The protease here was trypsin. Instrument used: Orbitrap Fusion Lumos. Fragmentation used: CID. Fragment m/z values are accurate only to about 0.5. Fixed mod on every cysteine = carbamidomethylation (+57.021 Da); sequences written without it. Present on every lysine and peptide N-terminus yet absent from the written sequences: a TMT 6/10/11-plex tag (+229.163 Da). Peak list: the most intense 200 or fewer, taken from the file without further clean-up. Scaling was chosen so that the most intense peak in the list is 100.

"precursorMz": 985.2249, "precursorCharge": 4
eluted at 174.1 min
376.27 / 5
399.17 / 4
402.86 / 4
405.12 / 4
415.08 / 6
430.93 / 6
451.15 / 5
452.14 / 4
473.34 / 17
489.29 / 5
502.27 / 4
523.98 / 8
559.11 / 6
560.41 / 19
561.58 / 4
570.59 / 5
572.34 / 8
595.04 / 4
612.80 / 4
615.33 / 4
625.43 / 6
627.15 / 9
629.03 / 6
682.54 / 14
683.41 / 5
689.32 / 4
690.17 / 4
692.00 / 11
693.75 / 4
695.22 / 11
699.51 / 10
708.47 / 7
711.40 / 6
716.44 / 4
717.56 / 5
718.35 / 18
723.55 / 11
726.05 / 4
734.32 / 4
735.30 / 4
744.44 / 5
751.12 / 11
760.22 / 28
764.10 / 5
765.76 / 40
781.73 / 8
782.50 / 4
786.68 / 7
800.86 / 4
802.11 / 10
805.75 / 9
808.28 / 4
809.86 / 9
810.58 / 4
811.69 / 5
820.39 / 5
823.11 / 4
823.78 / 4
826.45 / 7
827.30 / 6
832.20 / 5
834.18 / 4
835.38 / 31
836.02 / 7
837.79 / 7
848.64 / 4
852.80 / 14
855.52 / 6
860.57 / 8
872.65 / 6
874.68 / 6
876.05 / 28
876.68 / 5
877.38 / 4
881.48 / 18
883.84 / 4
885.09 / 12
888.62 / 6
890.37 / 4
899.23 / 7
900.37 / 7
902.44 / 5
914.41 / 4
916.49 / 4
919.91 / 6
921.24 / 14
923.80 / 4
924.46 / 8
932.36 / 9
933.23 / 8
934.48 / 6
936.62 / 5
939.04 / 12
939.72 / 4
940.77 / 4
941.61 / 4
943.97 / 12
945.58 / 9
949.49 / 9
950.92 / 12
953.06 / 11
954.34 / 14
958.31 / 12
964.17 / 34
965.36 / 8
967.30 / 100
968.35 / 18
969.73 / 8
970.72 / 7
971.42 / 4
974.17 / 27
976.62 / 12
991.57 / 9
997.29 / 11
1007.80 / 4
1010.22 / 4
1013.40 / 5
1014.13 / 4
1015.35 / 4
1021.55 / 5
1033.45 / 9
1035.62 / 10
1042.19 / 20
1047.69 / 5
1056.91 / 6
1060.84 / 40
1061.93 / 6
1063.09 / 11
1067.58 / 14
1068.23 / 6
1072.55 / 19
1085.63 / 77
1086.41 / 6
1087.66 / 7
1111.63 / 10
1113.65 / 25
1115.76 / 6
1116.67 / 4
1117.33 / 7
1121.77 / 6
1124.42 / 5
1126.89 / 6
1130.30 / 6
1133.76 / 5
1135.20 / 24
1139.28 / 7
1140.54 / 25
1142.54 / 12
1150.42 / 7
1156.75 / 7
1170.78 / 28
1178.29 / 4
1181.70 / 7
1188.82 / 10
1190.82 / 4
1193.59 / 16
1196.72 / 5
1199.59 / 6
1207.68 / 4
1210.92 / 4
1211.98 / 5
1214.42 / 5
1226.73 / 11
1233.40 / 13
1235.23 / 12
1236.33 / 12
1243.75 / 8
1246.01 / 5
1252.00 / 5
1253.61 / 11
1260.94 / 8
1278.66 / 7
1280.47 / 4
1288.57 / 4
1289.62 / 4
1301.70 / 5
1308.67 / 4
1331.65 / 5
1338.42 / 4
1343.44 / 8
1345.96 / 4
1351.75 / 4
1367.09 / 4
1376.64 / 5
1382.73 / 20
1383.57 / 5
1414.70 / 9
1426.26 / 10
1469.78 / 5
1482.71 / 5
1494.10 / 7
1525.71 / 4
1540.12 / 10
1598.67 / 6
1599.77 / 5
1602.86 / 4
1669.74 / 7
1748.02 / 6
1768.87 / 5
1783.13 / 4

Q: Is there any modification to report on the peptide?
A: None.

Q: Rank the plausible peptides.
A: DQGSTYSGDLESEAVSTPHSWEEELNHYALK, probability 99%

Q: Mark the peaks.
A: y16^2+ = 1085.63; b14^2+ = 835.38; b15-18^2+ = 876.05; y18^2+ = 1170.78; b9 = 1140.54; y17^2+ = 1135.20; y15^2+ = 1042.19; b11 = 1382.73; y3 = 560.41; b5 = 718.35; b6 = 881.48; b2 = 473.34; y20^3+ = 852.80; y19^2+ = 1235.23; b15^2+ = 885.09; b10 = 1253.61; y4 = 723.55; y15^3+ = 695.22; b11^2+ = 692.00; b24^2+ = 1426.26; y14^2+ = 991.57; y5 = 860.57; y7 = 1087.66; b14 = 1669.74; b13 = 1598.67; y2 = 489.29; b11 iso1 = 1383.57; b12 = 1469.78; b15 = 1768.87; b13 iso1 = 1599.77; y1 = 376.27; a3 = 502.27; y3 iso1 = 561.58

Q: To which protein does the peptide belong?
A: Zinc finger MYM-type protein 4 (ZMYM4, Q5VZL5), residues 1085 to 1115.

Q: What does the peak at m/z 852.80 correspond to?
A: The signal at m/z 852.80 corresponds to y20^3+, namely the last 20 residues (SEAVSTPHSWEEELNHYALK), charge 3+.

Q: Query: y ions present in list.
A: y1, y2, y3, y4, y5, y7, y14, y15, y16, y17, y18, y19 and y20.